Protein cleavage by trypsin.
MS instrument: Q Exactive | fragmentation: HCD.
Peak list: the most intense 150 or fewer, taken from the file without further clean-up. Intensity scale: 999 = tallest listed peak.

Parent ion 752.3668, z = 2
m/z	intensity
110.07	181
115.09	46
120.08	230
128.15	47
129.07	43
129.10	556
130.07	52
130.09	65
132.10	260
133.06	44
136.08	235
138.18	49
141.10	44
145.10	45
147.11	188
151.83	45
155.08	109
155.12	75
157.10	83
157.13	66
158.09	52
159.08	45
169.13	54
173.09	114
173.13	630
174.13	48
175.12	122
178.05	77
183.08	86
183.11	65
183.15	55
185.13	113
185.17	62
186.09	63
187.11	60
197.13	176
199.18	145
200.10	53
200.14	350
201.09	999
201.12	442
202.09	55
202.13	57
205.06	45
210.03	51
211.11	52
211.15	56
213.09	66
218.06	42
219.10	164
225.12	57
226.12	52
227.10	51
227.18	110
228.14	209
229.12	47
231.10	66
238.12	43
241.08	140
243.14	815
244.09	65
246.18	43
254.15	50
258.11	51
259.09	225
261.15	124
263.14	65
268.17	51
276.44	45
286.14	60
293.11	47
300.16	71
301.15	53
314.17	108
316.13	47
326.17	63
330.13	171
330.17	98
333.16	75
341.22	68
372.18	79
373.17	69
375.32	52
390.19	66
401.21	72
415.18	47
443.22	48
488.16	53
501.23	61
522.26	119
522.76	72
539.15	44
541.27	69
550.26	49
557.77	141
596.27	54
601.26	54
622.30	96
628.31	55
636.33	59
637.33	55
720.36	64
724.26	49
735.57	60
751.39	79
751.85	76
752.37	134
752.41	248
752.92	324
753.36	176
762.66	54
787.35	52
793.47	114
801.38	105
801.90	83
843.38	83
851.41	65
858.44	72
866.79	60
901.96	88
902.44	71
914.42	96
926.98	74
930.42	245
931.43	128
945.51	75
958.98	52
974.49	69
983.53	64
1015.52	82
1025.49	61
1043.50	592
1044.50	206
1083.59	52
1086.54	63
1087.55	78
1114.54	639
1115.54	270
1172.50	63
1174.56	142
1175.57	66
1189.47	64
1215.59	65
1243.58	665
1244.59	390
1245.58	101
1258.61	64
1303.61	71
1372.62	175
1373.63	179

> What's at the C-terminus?
The residue is leucine or isoleucine (L/I).

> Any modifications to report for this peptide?
No, none.

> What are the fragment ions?
132.10,y1 +L
261.15,y2 +E
390.19,y3 +E
974.49,y8
1174.56,y10 +AE
1303.61,y11 +E
201.12,b2 +SL
330.17,b3 +E
401.21,b4 +A
801.38,b7 +ERD
930.42,b8 +E
1043.50,b9 +L
522.26,b9^2
1114.54,b10 +A
557.77,b10^2
1243.58,b11 +E
622.30,b11^2
1372.62,b12 +E
243.14,y2-H2O
372.18,y3-H2O
443.22,y4-H2O
183.11,b2-H2O
1025.49,b9-H2O
173.13,a2
1215.59,a11
157.13,int(LA-CO)
173.09,int(EA-CO)
183.08,int(EA-H2O)
185.13,int(LA)
201.09,int(EA)
231.10,int(EE-CO)
241.08,int(EE-H2O)
259.09,int(EE)
314.17,int(LEA)
330.13,int(EAE)
174.13,a2 iso1
202.09,int(EA) iso1
202.13,b2 iso1
522.76,b9^2 iso1
931.43,b8 iso1
1044.50,b9 iso1
1115.54,b10 iso1
1175.57,y10 iso1
1244.59,b11 iso1
1245.58,b11 iso2
1373.63,b12 iso1

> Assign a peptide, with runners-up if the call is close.
SLEAERDELAEEL
ID confidence: confident, 99%

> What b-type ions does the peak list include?
b2, b3, b4, b7, b8, b9, b10, b11 and b12.